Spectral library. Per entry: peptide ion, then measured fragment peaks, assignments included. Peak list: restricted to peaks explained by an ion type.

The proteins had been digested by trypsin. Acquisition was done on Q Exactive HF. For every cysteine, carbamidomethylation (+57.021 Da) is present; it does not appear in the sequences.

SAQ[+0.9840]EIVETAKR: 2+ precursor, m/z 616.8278
{159.076, 30} [b2] {175.119, 26} [y1] {259.092, 21} [int Q[+0.9840]E] {288.118, 20} [b3] {417.160, 40} [b4] {475.297, 25} [y4] {528.786, 11} [y9-H2O^2+] {537.791, 18} [y9^2+] {604.340, 46} [y5] {703.408, 100} [y6]
{816.492, 49} [y7] {945.535, 26} [y8] {1074.581, 12} [y9]
Probability correct: 99%